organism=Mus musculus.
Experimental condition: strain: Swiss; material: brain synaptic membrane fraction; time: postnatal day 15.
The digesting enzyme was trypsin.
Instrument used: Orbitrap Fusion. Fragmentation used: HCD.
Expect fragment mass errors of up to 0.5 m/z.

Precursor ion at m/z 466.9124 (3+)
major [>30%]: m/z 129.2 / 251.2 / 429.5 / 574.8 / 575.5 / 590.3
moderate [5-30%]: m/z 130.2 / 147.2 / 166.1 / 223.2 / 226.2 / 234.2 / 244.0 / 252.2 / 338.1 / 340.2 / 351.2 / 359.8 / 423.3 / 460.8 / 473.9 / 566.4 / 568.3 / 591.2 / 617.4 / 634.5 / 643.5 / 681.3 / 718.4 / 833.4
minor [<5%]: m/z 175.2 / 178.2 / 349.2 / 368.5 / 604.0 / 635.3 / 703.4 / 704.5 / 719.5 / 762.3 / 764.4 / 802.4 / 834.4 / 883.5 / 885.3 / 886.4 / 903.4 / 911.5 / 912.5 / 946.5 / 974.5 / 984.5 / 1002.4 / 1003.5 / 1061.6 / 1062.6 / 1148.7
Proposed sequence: LHSDLDKGEGTVK
Probability: 99%
PTMs: none
Calculated monoisotopic mass: 1397.7151 Da
Mass error: +0.2 ppm
Bonds covered: 8 of 12
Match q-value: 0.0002
Protein match: Cadherin-12 (Cdh12, Q5RJH3)
Position in protein: 78-90
Organism: Mus musculus
Residues the ladder does not order: G8-V12
What each peak is: 429.5 y12+++; 251.2 b2; 574.8 y11++; 129.2 y1-H2O; 590.3 y6; 147.2 y1; 643.5 y12++; 473.9 y9++; 359.8 y7++; 568.3 b11-H2O++; 223.2 a2; 634.5 y12-H2O++; 566.4 b5; 591.2 y6 M+1; 681.3 b6; 718.4 y7; 338.1 b3; 833.4 y8; 834.4 y8 M+1; 719.5 y7 M+1; 1148.7 y11; 1061.6 y10; 946.5 y9; 1062.6 y10 M+1